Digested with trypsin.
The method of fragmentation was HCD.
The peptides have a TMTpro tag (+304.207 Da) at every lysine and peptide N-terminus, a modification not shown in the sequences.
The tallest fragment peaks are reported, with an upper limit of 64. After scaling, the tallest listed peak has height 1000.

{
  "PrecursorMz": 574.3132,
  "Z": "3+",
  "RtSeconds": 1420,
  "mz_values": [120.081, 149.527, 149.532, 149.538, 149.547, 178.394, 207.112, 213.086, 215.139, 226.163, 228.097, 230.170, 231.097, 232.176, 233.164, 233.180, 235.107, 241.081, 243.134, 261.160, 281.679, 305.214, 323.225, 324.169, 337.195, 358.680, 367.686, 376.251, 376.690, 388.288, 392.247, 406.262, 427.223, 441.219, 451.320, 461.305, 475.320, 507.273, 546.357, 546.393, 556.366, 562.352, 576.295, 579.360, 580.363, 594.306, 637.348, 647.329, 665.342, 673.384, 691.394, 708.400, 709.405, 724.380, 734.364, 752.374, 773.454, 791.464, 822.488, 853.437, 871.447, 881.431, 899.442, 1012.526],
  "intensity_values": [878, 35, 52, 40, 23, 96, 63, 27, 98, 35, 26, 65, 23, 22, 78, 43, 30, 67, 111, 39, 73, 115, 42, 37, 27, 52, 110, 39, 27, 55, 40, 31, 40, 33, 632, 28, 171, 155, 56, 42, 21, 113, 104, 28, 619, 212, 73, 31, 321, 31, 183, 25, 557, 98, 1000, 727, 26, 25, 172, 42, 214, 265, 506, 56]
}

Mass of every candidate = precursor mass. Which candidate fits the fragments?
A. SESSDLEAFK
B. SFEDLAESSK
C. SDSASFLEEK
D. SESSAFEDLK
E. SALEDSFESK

Candidate C, SDSASFLEEK. b and y ions with a match: 4 for A, 4 for B, 12 for C, 4 for D and 4 for E.

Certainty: 99%
Identified fragments: y1 = 451.320, y1++ = 226.163, y2 = 580.363, y3 = 709.405, y4 = 822.488, b1 = 392.247, b2 = 507.273, b3 = 594.306, b4 = 665.342, b5 = 752.374, b6 = 899.442, b7 = 1012.526, y2-H2O = 562.352, y2-H2O++ = 281.679, y3-H2O = 691.394, b3-H2O = 576.295, b4-H2O = 647.329, b5-H2O = 734.364, b6-H2O = 881.431, a4 = 637.348, a5 = 724.380, a6 = 871.447, internal SF-CO = 207.112, internal LE-CO = 215.139, internal FL-CO = 233.164, internal SF = 235.107, internal LE = 243.134, internal FL = 261.160, immonium F = 120.081, tag ion = 305.214